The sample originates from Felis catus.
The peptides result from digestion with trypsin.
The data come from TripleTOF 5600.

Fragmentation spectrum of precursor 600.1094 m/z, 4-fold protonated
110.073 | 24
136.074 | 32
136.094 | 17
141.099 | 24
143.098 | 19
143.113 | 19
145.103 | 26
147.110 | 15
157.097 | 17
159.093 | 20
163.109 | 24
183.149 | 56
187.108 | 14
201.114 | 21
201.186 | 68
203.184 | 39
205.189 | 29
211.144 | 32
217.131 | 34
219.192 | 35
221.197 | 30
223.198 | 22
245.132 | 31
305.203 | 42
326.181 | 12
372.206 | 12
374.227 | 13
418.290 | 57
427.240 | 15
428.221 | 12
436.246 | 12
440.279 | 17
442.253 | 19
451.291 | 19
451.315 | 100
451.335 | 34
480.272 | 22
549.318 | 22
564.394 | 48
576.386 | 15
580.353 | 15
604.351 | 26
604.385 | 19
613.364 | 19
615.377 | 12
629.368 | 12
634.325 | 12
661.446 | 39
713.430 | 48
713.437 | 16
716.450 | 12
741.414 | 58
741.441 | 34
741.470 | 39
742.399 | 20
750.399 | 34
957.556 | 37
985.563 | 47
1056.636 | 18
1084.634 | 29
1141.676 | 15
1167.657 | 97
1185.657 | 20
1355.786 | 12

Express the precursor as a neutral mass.
Neutral mass: 2396.408 Da; formula: (m/z − 1.00728) × 4.

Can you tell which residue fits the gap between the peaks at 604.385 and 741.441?
The separation is 137.056, consistent with histidine (H) at residue mass 137.059.

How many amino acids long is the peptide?
It contains 16 residues.

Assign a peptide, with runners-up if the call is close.
  (+304.21)-IWHPFVTVAPLGNPLK(+304.21) - 99%

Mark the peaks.
immonium H = 110.073, immonium W = 159.093, b1+ = 418.290, y1+ = 451.315, y2+ = 564.394, a2+ = 576.386, b2+ = 604.385, y3+ = 661.446, a3+ = 713.437, b3+ = 741.441, a5+ = 957.556, b5+ = 985.563, b6+ = 1084.634, b7-H2O+ = 1167.657, b7+ = 1185.657, b9+ = 1355.786

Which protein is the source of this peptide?
VWFA domain-containing protein (VWA8, A0ABI7Y807), residues 1164 to 1179.

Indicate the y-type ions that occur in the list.
y1, y2 and y3.

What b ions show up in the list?
b1, b2, b3, b5, b6, b7 and b9.